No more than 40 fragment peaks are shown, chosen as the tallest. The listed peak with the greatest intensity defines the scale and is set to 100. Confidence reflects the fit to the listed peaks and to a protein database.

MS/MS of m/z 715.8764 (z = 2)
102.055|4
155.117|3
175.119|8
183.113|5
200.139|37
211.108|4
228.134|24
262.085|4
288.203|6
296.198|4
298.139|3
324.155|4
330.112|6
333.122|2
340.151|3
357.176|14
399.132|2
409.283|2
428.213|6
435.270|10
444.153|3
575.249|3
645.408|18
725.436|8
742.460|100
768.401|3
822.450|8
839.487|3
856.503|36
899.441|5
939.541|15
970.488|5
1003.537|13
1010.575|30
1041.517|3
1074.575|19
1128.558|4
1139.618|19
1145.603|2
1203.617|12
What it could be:
1. NLEAM(ox)NPPLFLR: high, 99%
Mods: oxidation on M5
Elemental formula: C64H103N17O18S
Calculated mass: 1429.7388 Da
Explained intensity: 86%
Bonds covered: 9 of 11
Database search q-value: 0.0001
Neutral mass: 1429.738 Da
Peak annotations: y1 (175.119); y2 (288.203); y3 (435.270); y5 (645.408); y6 (742.460); y7 (856.503); y8 (1003.537); y9 (1074.575); y10 (1203.617); b2 (228.134); b3 (357.176); b4 (428.213); b5 (575.249); y6-NH3 (725.436); y8-CH4SO (939.541); y9-CH4SO (1010.575); y10-CH4SO (1139.618); b2-NH3 (211.108); b3-NH3 (340.151); a2 (200.139); int(M(ox)N) (262.085); int(AM(ox)N) (333.122); imm E (102.055)

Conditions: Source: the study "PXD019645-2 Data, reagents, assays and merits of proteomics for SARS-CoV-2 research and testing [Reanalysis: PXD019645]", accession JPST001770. Proteolytic enzyme: trypsin. Tandem mass spectra were obtained on Orbitrap Fusion Lumos.